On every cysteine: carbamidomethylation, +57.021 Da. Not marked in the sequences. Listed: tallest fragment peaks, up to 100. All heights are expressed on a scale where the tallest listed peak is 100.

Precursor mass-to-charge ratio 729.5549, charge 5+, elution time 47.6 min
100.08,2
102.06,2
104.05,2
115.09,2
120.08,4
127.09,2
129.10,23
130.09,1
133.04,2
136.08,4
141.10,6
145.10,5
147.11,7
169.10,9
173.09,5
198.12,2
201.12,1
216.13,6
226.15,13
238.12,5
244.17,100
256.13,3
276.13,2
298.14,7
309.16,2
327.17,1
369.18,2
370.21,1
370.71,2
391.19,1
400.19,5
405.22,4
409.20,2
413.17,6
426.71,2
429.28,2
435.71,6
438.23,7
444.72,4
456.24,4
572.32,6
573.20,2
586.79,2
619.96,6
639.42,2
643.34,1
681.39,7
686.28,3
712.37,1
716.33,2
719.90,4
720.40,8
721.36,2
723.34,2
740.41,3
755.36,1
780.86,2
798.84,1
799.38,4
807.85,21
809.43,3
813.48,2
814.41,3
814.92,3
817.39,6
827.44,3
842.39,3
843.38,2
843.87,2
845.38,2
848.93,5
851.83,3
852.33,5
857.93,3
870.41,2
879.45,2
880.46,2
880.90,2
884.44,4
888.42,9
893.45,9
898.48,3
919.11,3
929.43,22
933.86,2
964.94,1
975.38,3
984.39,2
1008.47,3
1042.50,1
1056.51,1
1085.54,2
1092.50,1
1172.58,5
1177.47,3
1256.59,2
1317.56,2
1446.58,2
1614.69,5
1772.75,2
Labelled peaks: 147.11 [y1]; 244.17 [y2]; 456.24 [y4]; 681.39 [y6]; 1085.54 [y10]; 1172.58 [y11]; 586.79 [y11 2+]; 723.34 [y13 2+]; 780.86 [y14 2+]; 845.38 [y15 2+]; 880.90 [y16 2+]; 929.43 [y17 2+]; 619.96 [y17 3+]; 964.94 [y18 2+]; 1008.47 [y19 2+]; 1092.50 [y21 2+]; 919.11 [y26 3+]; 173.09 [b2]; 817.39 [b9]; 409.20 [b9 2+]; 888.42 [b10]; 444.72 [b10 2+]; 1056.51 [b12]; 814.41 [b17 2+]; 857.93 [b18 2+]; 893.45 [b19 2+]; 129.10 [y1-H2O]; 130.09 [y1-NH3]; 226.15 [y2-H2O]; 438.23 [y4-H2O]; 370.21 [b4-H2O]; 799.38 [b9-H2O]; 400.19 [b9-H2O 2+]; 870.41 [b10-H2O]; 435.71 [b10-H2O 2+]; 721.36 [b15-H2O 2+]; 848.93 [b18-H2O 2+]; 884.44 [b19-H2O 2+]; 145.10 [a2]; 141.10 [int. AP-CO]; 169.10 [int. AP]; 198.12 [int. SK-H2O]; 201.12 [int. IS]; 216.13 [int. SK]; 238.12 [int. SAP-H2O]; 256.13 [int. SAP]; 276.13 [int. FQ]; 298.14 [int. PAE]; 327.17 [int. SAPA]; 369.18 [int. APAE]; 413.17 [int. PAED]; 572.32 [int. PAKFQ]; 573.20 [int. PAEDC]; 686.28 [int. PAEDCI]; 102.06 [immonium E]; 104.05 [immonium M]; 120.08 [immonium F]; 133.04 [immonium C(cam)]; 814.92 [b17 2+ 13C]
Leading candidate: ATSKPMGGSAPAKFQPASAPAEDCISSSTEPKPDPK via the M+1 peak
Conf.: very likely, 90%
Could also be: n/a
Modifications: only the fixed ones | Molecular formula: C155H248N42O55S2 | Monoisotopic mass: 3641.7342 Da | Matched intensity: 75% | Cleavages seen: 18 of 35 | Protein: Cytoskeleton-associated protein 5 (CKAP5, Q14008) | Location: 1090-1125 | Species: Homo sapiens | Precursor neutral mass: 3642.738 Da (M+1 peak)

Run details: Source organism: Homo sapiens. Protein cleavage by trypsin. The method of fragmentation was HCD.